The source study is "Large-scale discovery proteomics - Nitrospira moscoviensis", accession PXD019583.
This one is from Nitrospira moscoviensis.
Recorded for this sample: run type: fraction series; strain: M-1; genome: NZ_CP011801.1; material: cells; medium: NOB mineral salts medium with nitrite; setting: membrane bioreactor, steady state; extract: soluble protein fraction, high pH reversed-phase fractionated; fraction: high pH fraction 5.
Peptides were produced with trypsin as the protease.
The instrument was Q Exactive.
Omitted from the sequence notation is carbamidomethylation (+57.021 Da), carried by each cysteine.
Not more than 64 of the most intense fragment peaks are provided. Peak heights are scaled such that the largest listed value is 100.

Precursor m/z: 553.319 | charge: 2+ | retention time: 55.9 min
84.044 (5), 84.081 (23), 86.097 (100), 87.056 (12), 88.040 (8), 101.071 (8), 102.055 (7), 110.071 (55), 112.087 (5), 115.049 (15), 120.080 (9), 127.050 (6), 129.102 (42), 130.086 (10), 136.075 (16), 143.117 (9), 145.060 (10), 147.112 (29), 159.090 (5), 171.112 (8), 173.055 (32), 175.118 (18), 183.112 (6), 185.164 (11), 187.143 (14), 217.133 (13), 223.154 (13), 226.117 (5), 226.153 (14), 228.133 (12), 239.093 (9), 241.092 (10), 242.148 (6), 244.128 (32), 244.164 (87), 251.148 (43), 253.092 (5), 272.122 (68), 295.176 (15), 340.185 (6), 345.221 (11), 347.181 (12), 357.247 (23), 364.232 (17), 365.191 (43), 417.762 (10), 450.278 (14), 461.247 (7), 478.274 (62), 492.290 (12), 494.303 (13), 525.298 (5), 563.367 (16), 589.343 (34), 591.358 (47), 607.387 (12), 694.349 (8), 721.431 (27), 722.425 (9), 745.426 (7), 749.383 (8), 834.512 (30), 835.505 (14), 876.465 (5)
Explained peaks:
147.112	y1 +K
244.164	y2 +P
357.247	y3 +L
494.303	y4 +H
607.387	y5 +L
721.431	y6 +N
834.512	y7 +L
417.762	y7++
173.055	b2 +DG
272.122	b3 +V
749.383	b7
129.102	y1-H2O
130.086	y1-NH3
226.153	y2-H2O
88.040	a1
145.060	a2
244.128	a3
223.154	int(LH-CO)
228.133	int(LN)
251.148	int(LH)
364.232	int(LHL)
365.191	int(NLH)
478.274	int(LNLH)
84.081	imm K-NH3
86.097	imm L/I
87.056	imm N
110.071	imm H
Shortlist:
1. DGVLNLHLPK	99%
Mods: none | Molecular formula: C50H84N14O14 | Calculated mass: 1104.6291 Da | Share of listed intensity explained: 67% | Bonds covered: 8 of 9 | Species: Nitrospira moscoviensis | Neutral mass: 1104.623 Da | Residues the ladder does not order: D1-G2
Another precursor seems to contribute: GGGEASAHDMGVPFLGR (3+), giving b2 115.049, y1 175.118, y3 345.221, y4 492.290, y5 589.343, y7 745.426, y8 876.465